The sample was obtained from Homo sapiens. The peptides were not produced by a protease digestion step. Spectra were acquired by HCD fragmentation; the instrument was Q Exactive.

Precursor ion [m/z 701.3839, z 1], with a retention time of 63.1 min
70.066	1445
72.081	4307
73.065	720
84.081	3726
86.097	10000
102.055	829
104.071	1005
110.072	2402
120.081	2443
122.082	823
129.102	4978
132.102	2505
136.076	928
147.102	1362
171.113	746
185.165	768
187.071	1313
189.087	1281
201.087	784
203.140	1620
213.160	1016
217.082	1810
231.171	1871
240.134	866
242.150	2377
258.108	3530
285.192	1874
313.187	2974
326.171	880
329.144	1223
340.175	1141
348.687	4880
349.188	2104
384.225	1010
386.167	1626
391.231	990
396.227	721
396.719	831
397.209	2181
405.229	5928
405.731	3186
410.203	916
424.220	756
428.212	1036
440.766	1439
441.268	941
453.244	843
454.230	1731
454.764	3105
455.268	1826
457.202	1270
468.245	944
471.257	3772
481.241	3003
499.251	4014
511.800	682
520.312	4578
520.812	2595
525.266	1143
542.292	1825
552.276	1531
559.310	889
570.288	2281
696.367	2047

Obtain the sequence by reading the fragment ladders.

The neutral mass is 700.377 Da for the 1+ precursor at m/z 701.3839.

b ions in order from the N-terminus, measured from a proton (1.007):
b ion 187.071: +186.064 = a gap (could be W, or A + D, or E + G, in either order)
b ion 258.108: +71.037 = A
b ion 329.144: +71.036 = A
b ion 386.167: +57.023 = G
b ion 499.251: +113.084 = L/I
b ion 570.288: +71.037 = A
Going from the last b ion to the whole peptide (MH+ minus water): 113.09 = L/I

Putting the steps together: <186.064>AAGLAL. This is not a full sequence. Each L may be isoleucine.

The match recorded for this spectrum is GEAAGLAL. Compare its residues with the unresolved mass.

GE weighs 186.064, for the gap of 186.064.
Peptide mass: 700.376 Da (calculated).

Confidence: very strong, 98%
Fragment matches: {"imm L/I": 86.097, "imm E": 102.055, "y1": 132.102, "b2": 187.071, "y2": 203.140, "internal-AGL": 242.150, "b3": 258.108, "internal-AAGL": 313.187, "b4": 329.144, "b5": 386.167, "a6": 471.257, "b6-H2O": 481.241, "b6": 499.251, "a7": 542.292, "b7-H2O": 552.276, "b7": 570.288}